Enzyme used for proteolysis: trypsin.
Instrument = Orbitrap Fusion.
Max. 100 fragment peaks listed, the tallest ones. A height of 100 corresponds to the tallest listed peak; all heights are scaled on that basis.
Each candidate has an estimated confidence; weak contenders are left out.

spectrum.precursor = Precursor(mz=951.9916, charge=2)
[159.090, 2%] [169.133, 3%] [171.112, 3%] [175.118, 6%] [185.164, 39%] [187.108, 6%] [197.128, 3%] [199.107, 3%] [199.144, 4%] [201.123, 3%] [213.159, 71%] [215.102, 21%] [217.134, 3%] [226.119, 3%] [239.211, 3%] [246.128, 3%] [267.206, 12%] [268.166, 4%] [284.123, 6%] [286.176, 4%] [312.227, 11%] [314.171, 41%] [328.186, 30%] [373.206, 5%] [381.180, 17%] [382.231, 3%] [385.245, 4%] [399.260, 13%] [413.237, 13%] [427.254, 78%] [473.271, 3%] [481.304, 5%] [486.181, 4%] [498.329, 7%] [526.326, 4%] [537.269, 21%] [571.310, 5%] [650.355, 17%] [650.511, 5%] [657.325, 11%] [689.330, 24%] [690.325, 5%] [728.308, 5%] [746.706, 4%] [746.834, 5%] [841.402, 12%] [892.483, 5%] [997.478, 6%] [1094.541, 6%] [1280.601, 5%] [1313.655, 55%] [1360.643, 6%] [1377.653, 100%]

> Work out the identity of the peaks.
{"1377.65": "y13", "427.25": "b4", "213.16": "b2", "1313.66": "y13-CH4SO", "314.17": "internal-VDV", "185.16": "a2", "328.19": "internal-LVD", "689.33": "y13^2+", "537.27": "y5", "215.10": "internal-VD", "650.36": "y6", "381.18": "y3", "413.24": "internal-ELLG", "399.26": "a4", "312.23": "b3", "498.33": "a5", "1094.54": "y10", "187.11": "internal-VD-CO", "284.12": "internal-PGE", "892.48": "y8", "1280.60": "y12", "526.33": "b5", "486.18": "internal-PGESD", "473.27": "y5-CH4SO", "171.11": "internal-LG", "169.13": "internal-VP-CO", "197.13": "internal-VP"}

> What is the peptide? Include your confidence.
VLVDVPGESDELLGVM[Oxidation]SK, 0.99

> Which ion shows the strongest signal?
m/z 1377.653 is labelled y13, which refers to the last 13 residues (PGESDELLGVMSK), charge 1+.

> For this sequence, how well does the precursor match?
Error in ppm: +1.6 (calculated m/z 951.9901).

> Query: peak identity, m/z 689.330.
m/z 689.330 is labelled y13^2+, which refers to the last 13 residues (PGESDELLGVMSK), charge 2+.

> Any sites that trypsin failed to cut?
None present.